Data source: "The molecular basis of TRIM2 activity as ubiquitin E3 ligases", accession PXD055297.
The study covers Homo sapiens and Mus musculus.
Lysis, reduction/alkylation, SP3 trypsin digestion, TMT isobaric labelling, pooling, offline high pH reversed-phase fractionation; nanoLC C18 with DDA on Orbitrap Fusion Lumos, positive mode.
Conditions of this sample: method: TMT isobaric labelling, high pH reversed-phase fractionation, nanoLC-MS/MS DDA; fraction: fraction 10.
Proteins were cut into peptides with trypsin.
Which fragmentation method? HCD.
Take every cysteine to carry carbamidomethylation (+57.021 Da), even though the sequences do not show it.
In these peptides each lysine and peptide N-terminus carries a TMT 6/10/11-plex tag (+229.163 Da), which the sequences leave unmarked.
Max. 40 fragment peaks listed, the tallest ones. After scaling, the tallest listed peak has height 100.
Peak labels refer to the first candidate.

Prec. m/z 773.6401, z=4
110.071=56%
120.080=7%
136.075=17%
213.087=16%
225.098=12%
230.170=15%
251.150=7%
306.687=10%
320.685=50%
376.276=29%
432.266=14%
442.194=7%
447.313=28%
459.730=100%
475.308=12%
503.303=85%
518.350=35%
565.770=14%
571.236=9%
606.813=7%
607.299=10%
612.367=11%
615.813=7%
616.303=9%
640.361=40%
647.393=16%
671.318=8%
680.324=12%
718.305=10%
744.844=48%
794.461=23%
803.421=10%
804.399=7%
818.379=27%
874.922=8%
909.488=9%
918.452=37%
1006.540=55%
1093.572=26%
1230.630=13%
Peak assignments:
b6^2 459.73
b3 503.30
H immonium 110.07
y7 1006.54
b4^2 320.69
b11^2 744.84
b4 640.36
b6 918.45
y3 518.35
y1 376.28
y2 447.31
b12^2 818.38
y8 1093.57
y5 794.46
Y immonium 136.08
internal-DP 213.09
y4 647.39
cleaved tag 230.17
b8^2 565.77
b2 432.27
y9 1230.63
internal-HS 225.10
a3 475.31
b10^2 680.32
a4 612.37
internal-PDTQEF 718.31
b5 803.42
internal-PDTQE 571.24
y6 909.49
b10-H2O^2 671.32
b13^2 874.92
F immonium 120.08
internal-PDTQ 442.19
internal-LH 251.15
y9^2 615.81
y9-H2O^2 606.81
Putative peptide: TTAHYDPDTQEFILHSPDFEAAK
Conf.: confident
Calculated mass: 3090.5340 Da | Precursor error: -0.9 ppm | Share of listed intensity explained: 96% | Backbone bonds with an ion: 19 of 22 | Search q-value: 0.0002 | Protein match: Peroxisomal acyl-coenzyme A oxidase 3 (Acox3, Q9EPL9) | Location: 172-194